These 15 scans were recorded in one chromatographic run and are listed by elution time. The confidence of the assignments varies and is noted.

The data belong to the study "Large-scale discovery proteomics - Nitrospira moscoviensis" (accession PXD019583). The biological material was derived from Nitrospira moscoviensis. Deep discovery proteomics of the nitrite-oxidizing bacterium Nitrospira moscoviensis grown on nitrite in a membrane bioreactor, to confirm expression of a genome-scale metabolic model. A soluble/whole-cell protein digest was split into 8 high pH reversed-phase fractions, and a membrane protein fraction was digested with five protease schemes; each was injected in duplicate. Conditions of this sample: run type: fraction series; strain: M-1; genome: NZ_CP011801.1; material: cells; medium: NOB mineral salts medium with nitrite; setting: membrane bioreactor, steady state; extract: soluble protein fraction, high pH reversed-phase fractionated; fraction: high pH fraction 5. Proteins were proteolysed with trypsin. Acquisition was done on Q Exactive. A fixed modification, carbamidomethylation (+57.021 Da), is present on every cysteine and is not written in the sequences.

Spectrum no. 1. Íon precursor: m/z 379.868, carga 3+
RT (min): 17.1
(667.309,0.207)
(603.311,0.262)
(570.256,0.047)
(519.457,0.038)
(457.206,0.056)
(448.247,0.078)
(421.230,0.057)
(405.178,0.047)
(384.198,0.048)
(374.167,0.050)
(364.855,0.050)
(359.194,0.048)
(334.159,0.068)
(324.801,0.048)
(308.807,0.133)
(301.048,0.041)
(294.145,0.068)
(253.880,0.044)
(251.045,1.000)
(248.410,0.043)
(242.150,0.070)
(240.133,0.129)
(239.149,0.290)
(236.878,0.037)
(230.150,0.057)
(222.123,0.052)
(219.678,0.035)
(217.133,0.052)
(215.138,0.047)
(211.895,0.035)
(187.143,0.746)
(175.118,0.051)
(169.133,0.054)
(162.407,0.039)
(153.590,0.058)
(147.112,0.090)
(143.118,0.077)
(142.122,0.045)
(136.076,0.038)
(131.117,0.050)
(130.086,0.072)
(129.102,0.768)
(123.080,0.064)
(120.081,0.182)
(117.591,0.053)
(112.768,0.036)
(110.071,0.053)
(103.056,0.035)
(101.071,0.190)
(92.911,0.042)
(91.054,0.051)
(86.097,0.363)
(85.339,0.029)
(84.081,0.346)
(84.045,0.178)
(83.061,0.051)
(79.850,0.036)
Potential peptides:
#1 TLQKPFEM(ox)K, 99%
Backbone bonds with an ion: 5 of 8; Species: Nitrospira moscoviensis
What each peak is: 129.10 = y1-H2O; 187.14 = a2; 86.10 = imm. L/I; 84.08 = imm. K-NH3; 603.31 = y5-CH4SO; 667.31 = y5; 101.07 = imm. Q; 120.08 = imm. F; 84.05 = imm. E-H2O; 147.11 = y1; 130.09 = y1-NH3; 294.15 = y2; 334.16 = y5²⁺; 230.15 = y2-CH4SO; 374.17 = int. PFE; 405.18 = y3-H2O; 215.14 = b2; 570.26 = y4

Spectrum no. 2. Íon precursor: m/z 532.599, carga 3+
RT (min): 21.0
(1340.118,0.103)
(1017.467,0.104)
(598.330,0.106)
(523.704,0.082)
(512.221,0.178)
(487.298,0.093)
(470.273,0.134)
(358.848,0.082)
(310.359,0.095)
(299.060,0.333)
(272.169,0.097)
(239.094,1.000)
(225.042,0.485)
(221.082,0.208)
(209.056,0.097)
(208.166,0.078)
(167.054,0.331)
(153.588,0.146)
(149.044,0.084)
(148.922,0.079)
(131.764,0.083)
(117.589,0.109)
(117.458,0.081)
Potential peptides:
#1 RIEAQTGSGALAM(ox)M(ox)K, 60%
What each peak is: 512.22 = y4; 470.27 = b4; 598.33 = b5

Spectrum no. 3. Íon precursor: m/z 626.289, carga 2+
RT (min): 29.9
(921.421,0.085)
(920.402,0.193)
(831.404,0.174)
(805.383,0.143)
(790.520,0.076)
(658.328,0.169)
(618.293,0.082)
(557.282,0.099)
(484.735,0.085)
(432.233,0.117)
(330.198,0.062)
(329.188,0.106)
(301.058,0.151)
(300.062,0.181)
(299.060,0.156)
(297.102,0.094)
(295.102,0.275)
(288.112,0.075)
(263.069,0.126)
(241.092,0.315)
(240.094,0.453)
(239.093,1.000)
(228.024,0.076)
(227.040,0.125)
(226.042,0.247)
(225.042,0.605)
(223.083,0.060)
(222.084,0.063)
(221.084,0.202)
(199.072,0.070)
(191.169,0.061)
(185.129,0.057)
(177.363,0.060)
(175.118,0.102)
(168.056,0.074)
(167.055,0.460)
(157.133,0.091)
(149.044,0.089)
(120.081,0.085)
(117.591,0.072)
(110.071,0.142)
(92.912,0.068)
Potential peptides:
#1 LAM(ox)DFTNNPGR, 90%
Backbone bonds with an ion: 6 of 10; Species: Nitrospira moscoviensis
What each peak is: 658.33 = y6; 805.38 = y7; 329.19 = y3; 175.12 = y1; 557.28 = y5; 157.13 = a2; 120.08 = imm. F; 185.13 = b2

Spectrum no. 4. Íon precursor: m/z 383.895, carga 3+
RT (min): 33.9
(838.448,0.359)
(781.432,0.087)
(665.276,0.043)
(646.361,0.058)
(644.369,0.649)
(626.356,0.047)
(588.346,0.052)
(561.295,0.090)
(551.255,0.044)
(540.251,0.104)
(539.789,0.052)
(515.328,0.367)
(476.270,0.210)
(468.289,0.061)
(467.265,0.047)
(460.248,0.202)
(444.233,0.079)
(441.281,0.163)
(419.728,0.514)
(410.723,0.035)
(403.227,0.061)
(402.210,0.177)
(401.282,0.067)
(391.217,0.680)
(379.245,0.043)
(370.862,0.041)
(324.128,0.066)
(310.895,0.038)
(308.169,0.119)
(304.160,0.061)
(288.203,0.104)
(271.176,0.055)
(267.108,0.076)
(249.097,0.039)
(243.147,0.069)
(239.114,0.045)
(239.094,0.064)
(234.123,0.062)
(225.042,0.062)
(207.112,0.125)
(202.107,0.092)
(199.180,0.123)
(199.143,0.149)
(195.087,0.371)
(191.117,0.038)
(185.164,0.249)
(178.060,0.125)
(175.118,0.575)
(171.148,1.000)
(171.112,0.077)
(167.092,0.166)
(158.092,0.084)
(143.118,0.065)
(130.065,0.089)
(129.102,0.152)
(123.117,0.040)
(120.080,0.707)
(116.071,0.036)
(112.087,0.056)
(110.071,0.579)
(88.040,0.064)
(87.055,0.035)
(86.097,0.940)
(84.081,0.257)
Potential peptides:
#1 VVIGHENILR, 99%
Backbone bonds with an ion: 8 of 9; Species: Nitrospira moscoviensis
What each peak is: 171.15 = a2; 86.10 = imm. L/I; 391.22 = y6²⁺; 644.37 = y5; 110.07 = imm. H; 175.12 = y1; 419.73 = y7²⁺; 195.09 = int. GH; 515.33 = y4; 838.45 = y7; 476.27 = y8²⁺; 167.09 = int. GH-CO; 199.14 = b2; 308.17 = int. IGH; 288.20 = y2; 781.43 = y6; 158.09 = y1-NH3; 171.11 = int. IG; 267.11 = int. HE; 401.28 = y3; 324.13 = int. GHE; 143.12 = int. IG-CO; 112.09 = imm. R-NH3; 271.18 = y2-NH3; 626.36 = y5-H2O; 467.27 = y8-H2O²⁺; 239.11 = int. HE-CO; 249.10 = int. HE-H2O; 410.72 = y7-H2O²⁺; 87.06 = imm. N

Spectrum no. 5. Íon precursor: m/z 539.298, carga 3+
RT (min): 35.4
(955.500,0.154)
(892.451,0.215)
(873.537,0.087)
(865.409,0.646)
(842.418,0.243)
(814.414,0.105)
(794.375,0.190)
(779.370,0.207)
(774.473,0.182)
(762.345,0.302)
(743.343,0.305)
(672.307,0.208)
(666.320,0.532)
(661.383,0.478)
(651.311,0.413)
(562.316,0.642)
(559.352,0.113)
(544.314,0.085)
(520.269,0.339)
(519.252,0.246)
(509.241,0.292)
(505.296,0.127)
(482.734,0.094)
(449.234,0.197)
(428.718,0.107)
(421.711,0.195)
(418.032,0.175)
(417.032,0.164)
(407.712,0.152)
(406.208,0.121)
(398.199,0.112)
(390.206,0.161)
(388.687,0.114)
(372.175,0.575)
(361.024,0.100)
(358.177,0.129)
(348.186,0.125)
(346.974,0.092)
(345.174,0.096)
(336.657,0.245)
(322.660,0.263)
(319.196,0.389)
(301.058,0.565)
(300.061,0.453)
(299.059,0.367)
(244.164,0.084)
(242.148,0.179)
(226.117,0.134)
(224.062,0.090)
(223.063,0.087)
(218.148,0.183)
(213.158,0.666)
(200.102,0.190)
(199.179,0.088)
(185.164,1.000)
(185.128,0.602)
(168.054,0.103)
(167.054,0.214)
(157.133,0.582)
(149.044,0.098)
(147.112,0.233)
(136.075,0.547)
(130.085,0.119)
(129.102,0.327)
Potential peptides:
#1 AGKDHYAVLVGSVTAK, 99%
Backbone bonds with an ion: 10 of 15; Species: Nitrospira moscoviensis
What each peak is: 562.32 = y6; 372.18 = b7²⁺; 136.08 = imm. Y; 661.38 = y7; 319.20 = y3; 129.10 = y1-H2O; 743.34 = b7; 509.24 = b5; 336.66 = b6²⁺; 842.42 = b8; 147.11 = y1; 672.31 = b6; 421.71 = b8²⁺; 218.15 = y2; 774.47 = y8; 955.50 = b9; 505.30 = y5; 130.09 = y1-NH3; 814.41 = a8; 345.17 = int. GSVT; 873.54 = y9; 544.31 = y6-H2O
Probable second peptide in the scan: VLAQFESAGR (2+, m/z 539.29): 213.16 = b2; 390.21 = y4; 519.25 = y5; 666.32 = y6; 794.38 = y7; 865.41 = y8

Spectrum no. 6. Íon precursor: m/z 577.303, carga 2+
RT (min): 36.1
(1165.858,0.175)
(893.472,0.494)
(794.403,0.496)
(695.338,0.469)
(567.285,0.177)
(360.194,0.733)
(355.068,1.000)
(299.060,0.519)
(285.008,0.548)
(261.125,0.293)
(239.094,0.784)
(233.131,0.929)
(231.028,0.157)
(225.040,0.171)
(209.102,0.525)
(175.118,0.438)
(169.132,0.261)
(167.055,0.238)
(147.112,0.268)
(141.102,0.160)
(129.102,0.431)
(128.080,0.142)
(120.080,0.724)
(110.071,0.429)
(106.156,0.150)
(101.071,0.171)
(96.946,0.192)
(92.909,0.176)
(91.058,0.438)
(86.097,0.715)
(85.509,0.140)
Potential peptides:
#1 M(ox)IVVGASAYAR, 99%
Backbone bonds with an ion: 5 of 10; Species: Nitrospira moscoviensis
What each peak is: 233.13 = a2; 360.19 = b3; 86.10 = imm. L/I; 794.40 = y8; 893.47 = y9; 695.34 = y7; 175.12 = y1; 261.13 = b2; 567.29 = y5

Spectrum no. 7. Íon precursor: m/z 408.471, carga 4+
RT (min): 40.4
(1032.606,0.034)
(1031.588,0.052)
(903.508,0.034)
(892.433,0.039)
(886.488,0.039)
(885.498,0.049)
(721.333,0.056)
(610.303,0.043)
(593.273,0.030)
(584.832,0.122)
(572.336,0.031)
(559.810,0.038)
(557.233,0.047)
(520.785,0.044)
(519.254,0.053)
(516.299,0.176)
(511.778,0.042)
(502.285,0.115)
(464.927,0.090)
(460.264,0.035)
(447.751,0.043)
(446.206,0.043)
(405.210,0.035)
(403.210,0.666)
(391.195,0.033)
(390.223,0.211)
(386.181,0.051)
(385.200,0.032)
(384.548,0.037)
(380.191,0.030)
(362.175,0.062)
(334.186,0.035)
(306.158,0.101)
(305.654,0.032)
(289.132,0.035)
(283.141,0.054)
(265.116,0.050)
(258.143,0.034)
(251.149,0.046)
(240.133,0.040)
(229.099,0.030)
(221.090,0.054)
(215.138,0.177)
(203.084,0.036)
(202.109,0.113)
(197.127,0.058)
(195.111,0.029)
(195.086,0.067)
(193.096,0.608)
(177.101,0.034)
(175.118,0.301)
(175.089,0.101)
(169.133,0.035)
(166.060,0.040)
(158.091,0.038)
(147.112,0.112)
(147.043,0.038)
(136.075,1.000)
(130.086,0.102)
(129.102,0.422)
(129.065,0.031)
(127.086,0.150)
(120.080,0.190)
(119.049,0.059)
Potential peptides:
#1 GYEIHGFVRPISQK, 90%
Backbone bonds with an ion: 5 of 13; Species: Nitrospira moscoviensis
What each peak is: 136.08 = imm. Y; 193.10 = a2; 129.10 = y1-H2O; 390.22 = y10³⁺; 120.08 = imm. F; 516.30 = y9²⁺; 584.83 = y10²⁺; 147.11 = y1; 130.09 = y1-NH3; 195.09 = int. HG; 221.09 = b2; 1031.59 = y9; 251.15 = int. IH; 203.08 = b2-H2O; 460.26 = int. GFVR; 258.14 = y2-NH3; 572.34 = y5; 380.19 = int. EIH
Probable second peptide in the scan: AMKDFQVPMR (3+, m/z 408.21): 175.12 = y1; 306.16 = y2; 403.21 = y3; 446.21 = b4; 593.27 = b5; 721.33 = b6; 892.43 = y7

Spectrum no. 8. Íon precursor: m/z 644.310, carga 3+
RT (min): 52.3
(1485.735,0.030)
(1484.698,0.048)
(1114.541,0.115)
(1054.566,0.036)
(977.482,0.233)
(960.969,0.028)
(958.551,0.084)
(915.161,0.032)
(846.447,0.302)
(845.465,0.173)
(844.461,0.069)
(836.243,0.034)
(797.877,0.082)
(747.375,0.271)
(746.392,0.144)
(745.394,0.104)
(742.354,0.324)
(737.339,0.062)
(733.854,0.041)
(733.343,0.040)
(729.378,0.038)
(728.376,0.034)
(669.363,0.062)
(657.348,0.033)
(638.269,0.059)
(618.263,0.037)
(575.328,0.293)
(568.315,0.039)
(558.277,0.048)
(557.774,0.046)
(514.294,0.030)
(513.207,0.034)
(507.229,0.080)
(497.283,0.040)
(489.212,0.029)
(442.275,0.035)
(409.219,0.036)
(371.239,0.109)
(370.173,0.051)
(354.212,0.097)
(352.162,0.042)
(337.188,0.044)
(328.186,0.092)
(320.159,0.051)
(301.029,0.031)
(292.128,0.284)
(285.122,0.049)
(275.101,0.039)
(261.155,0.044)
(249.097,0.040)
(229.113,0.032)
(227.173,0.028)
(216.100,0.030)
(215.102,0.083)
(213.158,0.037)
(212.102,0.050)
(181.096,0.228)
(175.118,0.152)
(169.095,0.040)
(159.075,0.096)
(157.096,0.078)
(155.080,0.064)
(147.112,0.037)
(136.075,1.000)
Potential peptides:
#1 GVYQPGSQHMVGDGFPVR, 99%
Backbone bonds with an ion: 10 of 17; Species: Nitrospira moscoviensis
What each peak is: 136.08 = imm. Y; 742.35 = y14²⁺; 846.45 = y8; 575.33 = y5; 292.13 = int. YQ; 747.38 = y7; 977.48 = y9; 175.12 = y1; 1114.54 = y10; 371.24 = y3; 354.21 = y3-NH3; 797.88 = y15-NH3²⁺; 507.23 = int. PGSQH; 157.10 = b2; 155.08 = int. PG; 638.27 = int. PGSQHM; 320.16 = b3; 370.17 = int. QPGS; 558.28 = y10²⁺+i; 557.77 = y10²⁺; 733.34 = y14-H2O²⁺

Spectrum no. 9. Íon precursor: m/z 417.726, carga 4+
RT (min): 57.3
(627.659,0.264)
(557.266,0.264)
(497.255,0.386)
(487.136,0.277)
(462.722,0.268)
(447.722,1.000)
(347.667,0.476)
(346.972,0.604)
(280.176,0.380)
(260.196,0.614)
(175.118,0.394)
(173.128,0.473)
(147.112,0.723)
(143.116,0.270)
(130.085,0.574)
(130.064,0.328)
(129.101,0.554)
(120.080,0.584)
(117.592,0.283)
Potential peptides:
#1 TVHGLRDDVMNAVLK, 90%
Backbone bonds with an ion: 4 of 14; Species: Nitrospira moscoviensis
What each peak is: 447.72 = b8²⁺; 147.11 = y1; 260.20 = y2; 130.09 = y1-NH3; 129.10 = y1-H2O; 173.13 = a2; 497.26 = b9²⁺

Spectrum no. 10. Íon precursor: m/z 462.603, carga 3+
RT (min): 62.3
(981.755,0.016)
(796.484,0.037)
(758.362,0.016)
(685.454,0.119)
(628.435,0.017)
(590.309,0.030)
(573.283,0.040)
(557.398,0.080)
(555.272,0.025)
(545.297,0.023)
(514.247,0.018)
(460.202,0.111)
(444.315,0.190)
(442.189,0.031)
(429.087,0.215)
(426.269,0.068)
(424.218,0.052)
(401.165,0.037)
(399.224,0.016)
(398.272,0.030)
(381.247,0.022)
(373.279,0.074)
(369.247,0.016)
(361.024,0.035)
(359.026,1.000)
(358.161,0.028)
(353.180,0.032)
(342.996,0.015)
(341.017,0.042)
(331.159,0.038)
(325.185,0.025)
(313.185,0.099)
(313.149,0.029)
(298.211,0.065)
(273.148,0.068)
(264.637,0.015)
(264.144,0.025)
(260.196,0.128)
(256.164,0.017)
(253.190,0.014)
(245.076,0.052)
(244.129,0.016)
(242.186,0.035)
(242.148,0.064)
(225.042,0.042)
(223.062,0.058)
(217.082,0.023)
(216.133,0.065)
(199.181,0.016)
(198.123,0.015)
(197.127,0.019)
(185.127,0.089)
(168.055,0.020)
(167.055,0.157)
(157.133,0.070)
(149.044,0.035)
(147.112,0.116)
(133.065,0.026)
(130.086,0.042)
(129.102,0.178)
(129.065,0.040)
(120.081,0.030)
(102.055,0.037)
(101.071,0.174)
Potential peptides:
#1 SKDELQGAIALLK, 99%
Backbone bonds with an ion: 11 of 12; Species: Nitrospira moscoviensis
What each peak is: 444.32 = y4; 129.10 = y1-H2O; 101.07 = imm. Q; 260.20 = y2; 685.45 = y7; 147.11 = y1; 460.20 = b4; 313.19 = int. GAIA; 557.40 = y5; 373.28 = y3; 216.13 = b2; 298.21 = int. IAL; 242.15 = int. GAI; 130.09 = y1-NH3; 573.28 = b5; 331.16 = b3; 796.48 = y8-NH3; 102.06 = imm. E; 242.19 = y2-H2O; 442.19 = b4-H2O; 313.15 = b3-H2O; 358.16 = int. DEL; 555.27 = b5-H2O; 256.16 = int. AIA; 628.44 = y6; 758.36 = b7; 369.25 = int. AIAL; 198.12 = b2-H2O

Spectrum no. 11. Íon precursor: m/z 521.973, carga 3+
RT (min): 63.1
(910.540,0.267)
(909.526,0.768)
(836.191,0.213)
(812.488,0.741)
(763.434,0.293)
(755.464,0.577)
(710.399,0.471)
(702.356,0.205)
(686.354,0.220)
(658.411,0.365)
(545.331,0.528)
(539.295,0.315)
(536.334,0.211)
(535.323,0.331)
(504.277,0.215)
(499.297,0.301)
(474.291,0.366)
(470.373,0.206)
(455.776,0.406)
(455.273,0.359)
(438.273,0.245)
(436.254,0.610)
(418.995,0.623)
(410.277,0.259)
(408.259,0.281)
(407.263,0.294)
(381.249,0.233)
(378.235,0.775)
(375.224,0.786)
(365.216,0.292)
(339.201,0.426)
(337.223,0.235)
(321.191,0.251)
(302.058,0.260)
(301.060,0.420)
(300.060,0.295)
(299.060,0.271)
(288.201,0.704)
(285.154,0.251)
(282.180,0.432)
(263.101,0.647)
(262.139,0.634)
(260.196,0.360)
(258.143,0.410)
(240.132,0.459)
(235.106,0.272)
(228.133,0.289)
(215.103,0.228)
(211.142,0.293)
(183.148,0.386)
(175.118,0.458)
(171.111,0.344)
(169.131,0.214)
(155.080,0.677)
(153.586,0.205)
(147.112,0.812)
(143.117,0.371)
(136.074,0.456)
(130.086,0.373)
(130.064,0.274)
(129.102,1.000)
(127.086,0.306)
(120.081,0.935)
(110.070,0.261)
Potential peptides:
#1 EKVQGIPGPLAVLDK, 99%
Backbone bonds with an ion: 10 of 14; Species: Nitrospira moscoviensis
What each peak is: 129.10 = y1-H2O; 147.11 = y1; 375.22 = y3; 378.24 = y7²⁺; 909.53 = y9; 812.49 = y8; 262.14 = y2; 436.25 = int. PGPLA; 755.46 = y7; 545.33 = y5; 240.13 = b2-H2O; 282.18 = int. PLA; 339.20 = b3-H2O; 258.14 = b2; 455.78 = y9²⁺+i; 130.09 = y1-NH3; 474.29 = y4; 658.41 = y6; 455.27 = y9²⁺; 535.32 = int. PGPLAV; 365.22 = int. IPGP; 285.15 = int. VQG; 321.19 = y6-NH3²⁺; 381.25 = int. PLAV

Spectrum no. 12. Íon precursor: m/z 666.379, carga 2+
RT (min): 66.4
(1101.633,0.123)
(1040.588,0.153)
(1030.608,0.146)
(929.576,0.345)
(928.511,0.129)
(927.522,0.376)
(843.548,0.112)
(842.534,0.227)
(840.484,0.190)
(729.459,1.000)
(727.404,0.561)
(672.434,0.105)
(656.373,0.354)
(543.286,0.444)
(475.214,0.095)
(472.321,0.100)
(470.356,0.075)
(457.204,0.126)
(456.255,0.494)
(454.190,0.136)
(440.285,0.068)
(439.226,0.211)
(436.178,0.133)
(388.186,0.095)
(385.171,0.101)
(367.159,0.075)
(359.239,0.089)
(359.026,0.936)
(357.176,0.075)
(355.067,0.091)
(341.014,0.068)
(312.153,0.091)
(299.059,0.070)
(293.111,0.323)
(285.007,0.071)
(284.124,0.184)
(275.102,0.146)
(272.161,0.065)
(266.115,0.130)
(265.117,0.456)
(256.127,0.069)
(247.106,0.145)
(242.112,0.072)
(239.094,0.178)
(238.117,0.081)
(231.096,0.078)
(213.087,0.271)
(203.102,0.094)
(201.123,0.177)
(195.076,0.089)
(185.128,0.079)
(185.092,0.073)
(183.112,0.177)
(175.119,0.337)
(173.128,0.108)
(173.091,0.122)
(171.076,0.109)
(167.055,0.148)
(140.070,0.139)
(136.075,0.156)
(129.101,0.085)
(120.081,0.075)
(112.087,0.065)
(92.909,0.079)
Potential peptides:
#1 ETATSIGTVLALR, 99%
Backbone bonds with an ion: 9 of 12; Species: Nitrospira moscoviensis
What each peak is: 729.46 = y7; 929.58 = y9; 175.12 = y1; 213.09 = b2-H2O; 842.53 = y8; 284.12 = b3-H2O; 1030.61 = y10; 1101.63 = y11; 672.43 = y6; 385.17 = b4-H2O; 472.32 = y4; 203.10 = a2; 359.24 = y3; 231.10 = b2; 272.16 = int. IGT; 112.09 = imm. R-NH3
Probable second peptide in the scan: EYLSLALSPPRS (2+, m/z 666.86): 293.11 = b2; 456.26 = y4; 543.29 = y5; 727.40 = y7; 840.48 = y8; 927.52 = y9

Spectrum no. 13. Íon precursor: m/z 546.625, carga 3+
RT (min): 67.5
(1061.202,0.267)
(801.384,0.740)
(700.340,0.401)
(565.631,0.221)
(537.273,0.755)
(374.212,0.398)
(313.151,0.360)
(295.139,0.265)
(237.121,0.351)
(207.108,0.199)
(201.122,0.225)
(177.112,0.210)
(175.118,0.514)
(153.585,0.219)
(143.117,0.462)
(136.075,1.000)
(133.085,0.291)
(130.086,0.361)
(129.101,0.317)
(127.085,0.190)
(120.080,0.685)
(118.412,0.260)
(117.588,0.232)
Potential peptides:
#1 AGLPSQLAVTYYAQR, 90%
Backbone bonds with an ion: 5 of 14; Species: Nitrospira moscoviensis
What each peak is: 136.08 = imm. Y; 537.27 = y4; 801.38 = y6; 175.12 = y1; 700.34 = y5; 374.21 = y3; 313.15 = int. PSQ; 295.14 = int. PSQ-H2O; 201.12 = int. VT

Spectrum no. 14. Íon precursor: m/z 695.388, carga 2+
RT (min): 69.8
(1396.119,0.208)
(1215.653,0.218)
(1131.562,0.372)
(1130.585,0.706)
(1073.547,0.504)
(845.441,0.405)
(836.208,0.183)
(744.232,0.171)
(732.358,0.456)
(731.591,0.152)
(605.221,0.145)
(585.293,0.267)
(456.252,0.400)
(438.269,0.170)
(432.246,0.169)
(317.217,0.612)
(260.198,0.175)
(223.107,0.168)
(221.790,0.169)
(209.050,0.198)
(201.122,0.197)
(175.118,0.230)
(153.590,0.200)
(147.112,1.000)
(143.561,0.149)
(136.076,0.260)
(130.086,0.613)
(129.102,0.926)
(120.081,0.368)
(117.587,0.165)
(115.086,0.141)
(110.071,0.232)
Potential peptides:
#1 RALDEFIIDGIK, 99%
Backbone bonds with an ion: 8 of 11; Species: Nitrospira moscoviensis
What each peak is: 147.11 = y1; 129.10 = y1-H2O; 1130.59 = b10; 130.09 = y1-NH3; 317.22 = y3; 1073.55 = b9; 732.36 = b6; 845.44 = b7; 456.25 = b4; 120.08 = imm. F; 585.29 = b5; 1215.65 = y11-H2O; 260.20 = y2; 432.25 = y4

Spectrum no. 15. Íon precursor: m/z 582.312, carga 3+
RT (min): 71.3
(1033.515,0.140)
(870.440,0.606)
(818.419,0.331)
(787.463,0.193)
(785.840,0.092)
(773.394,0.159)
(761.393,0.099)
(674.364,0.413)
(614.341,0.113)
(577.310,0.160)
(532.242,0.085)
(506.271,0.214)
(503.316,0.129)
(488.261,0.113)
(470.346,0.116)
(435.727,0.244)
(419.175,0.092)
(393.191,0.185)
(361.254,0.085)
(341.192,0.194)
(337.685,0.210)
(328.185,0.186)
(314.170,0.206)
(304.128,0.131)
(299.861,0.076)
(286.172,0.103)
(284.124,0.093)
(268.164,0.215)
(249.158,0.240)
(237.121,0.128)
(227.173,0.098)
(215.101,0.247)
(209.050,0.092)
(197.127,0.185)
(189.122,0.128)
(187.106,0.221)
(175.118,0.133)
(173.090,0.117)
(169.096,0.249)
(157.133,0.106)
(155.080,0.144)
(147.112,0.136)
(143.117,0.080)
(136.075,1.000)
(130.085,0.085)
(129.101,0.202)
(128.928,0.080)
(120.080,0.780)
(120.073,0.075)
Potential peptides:
#1 VDVLLTAYPGEVFHGK, 99%
Backbone bonds with an ion: 8 of 15; Species: Nitrospira moscoviensis
What each peak is: 136.08 = imm. Y; 120.08 = imm. F; 870.44 = y8; 215.10 = b2; 435.73 = y8²⁺; 187.11 = a2; 314.17 = b3; 129.10 = y1-H2O; 341.19 = y3; 328.19 = int. DVL; 773.39 = y7; 155.08 = int. PG; 1033.52 = y9; 147.11 = y1; 173.09 = int. TA; 488.26 = y4; 286.17 = a3; 227.17 = int. LL; 284.12 = int. PGE; 130.09 = y1-NH3